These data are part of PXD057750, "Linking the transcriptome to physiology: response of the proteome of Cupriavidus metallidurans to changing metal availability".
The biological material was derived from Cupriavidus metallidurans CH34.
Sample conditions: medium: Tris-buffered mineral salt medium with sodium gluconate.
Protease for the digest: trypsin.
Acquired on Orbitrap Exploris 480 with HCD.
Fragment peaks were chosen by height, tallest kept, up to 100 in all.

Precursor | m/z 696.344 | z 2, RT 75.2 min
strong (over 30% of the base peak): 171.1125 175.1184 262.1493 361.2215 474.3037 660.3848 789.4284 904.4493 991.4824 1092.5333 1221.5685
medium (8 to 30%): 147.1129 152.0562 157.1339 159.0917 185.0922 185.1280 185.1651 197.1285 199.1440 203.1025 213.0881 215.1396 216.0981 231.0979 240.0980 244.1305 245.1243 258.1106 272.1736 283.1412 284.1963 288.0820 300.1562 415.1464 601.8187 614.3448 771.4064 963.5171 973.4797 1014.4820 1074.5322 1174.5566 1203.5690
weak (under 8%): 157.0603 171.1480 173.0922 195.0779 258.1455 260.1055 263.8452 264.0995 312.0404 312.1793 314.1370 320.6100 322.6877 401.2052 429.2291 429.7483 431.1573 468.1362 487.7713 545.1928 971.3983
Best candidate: GIETSDEWIVSR
Est. probability: 99%
PTMs: none
Chemical formula: C60H94N16O22
Share of listed intensity explained: 67%
Cleavages seen: 10 of 11
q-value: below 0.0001
Neutral mass: 1390.673 Da
Matched peaks: y1 = 175.12, y2 = 262.15, y3 = 361.22, y4 = 474.30, y5 = 660.38, y6 = 789.43, y7 = 904.45, y8 = 991.48, y9 = 1092.53, y10 = 1221.57, b2 = 171.11, b3 = 300.16, b4 = 401.21, y2-NH3 = 245.12, y6-H2O = 771.41, y8-H2O = 973.48, y9-H2O = 1074.53, y10-H2O = 1203.57, internal-ET-CO = 203.10, internal-ET-H2O = 213.09, internal-ET = 231.10, internal-DEW = 431.16, W immonium = 159.09